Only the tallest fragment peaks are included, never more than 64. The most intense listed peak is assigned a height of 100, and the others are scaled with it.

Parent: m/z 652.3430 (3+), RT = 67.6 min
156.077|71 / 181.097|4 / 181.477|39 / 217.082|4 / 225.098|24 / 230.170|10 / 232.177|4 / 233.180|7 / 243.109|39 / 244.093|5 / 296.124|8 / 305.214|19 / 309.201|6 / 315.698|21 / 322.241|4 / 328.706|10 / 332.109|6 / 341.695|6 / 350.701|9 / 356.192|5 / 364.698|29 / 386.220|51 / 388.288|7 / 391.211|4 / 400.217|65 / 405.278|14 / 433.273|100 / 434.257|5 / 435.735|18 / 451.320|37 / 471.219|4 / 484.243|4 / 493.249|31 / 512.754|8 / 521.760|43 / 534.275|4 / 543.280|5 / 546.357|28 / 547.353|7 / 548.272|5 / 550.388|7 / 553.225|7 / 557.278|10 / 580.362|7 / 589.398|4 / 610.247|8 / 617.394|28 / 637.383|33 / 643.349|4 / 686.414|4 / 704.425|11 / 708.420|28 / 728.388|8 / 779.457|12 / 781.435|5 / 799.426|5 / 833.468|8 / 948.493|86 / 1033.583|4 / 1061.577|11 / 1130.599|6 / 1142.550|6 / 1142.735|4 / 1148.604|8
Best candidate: [TMTpro]-QPM[Oxidation]NAADGAAAGEK[TMTpro] (confidence 90%)
Error: -0.2 ppm
Share of listed intensity explained: 24%
Backbone bonds with an ion: 6 of 13
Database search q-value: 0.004
From protein: Amino acid transporter heavy chain SLC3A2 (Slc3a2, P10852)
Residues: 22-35
Taxon: Mus musculus
Neutral mass: 1954.007 Da
Order taken from the database: P2-A9
Matched peaks:
b1: 433.273
y1: 451.320
y3: 637.383
y4: 708.420
tag ion: 305.214
a1: 405.278
y5: 779.457
y6-NH3: 833.468
y2: 580.362
int(ADG): 244.093

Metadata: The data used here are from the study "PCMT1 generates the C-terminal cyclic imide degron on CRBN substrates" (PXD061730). Organisms in this study: Homo sapiens and Mus musculus. The sample: run type: fraction series; material: hippocampus; tmt channels: wild type and Crbn knockout mice (4 each); fraction: 10. Proteolysis was carried out with trypsin. Run on Orbitrap Eclipse, fragmented with HCD.